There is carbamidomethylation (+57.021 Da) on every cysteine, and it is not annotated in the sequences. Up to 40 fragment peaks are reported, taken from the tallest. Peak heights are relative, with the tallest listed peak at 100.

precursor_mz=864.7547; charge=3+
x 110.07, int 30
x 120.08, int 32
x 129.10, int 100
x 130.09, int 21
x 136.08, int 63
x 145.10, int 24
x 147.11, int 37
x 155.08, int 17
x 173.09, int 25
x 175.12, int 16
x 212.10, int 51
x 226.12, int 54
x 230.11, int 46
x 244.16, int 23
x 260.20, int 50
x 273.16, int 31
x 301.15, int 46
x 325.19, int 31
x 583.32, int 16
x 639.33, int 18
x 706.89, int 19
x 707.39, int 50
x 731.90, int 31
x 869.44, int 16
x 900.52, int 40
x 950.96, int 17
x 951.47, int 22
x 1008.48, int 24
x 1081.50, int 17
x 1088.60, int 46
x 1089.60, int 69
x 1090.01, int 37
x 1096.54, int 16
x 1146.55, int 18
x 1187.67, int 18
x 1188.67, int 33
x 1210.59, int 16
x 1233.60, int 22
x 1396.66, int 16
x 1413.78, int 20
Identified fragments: [(110.07, "H immonium"), (129.10, "y1-H2O"), (130.09, "y1-NH3"), (136.08, "Y immonium"), (145.10, "a2"), (147.11, "y1"), (155.08, "b2-H2O"), (173.09, "b2"), (212.10, "b3-H2O"), (230.11, "b3"), (260.20, "y2"), (273.16, "a4"), (301.15, "b4"), (869.44, "y14 2+"), (950.96, "y15 2+"), (951.47, "y15 2+ M+1"), (1008.48, "y16 2+"), (1081.50, "y17-NH3 2+"), (1090.01, "y17 2+"), (1096.54, "y9"), (1146.55, "y18 2+"), (1210.59, "y20 2+"), (1233.60, "y10"), (1396.66, "y11")]
Rank 1: ATGALYDYVNKYHQEYMGLDLK
Confidence: 99%
Other possibilities: none
Molecular formula: C118H174N28O36S; Calculated mass: 2591.2366 Da; Error: +2.2 ppm; Share of listed intensity explained: 60%; Backbone bonds with an ion: 12 of 21; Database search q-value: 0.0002; Residues whose order the peaks leave open: A1-T2, V9-K11, Q14-D20

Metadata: Peptides were produced with trypsin as the protease. Acquired on Q Exactive HF-X.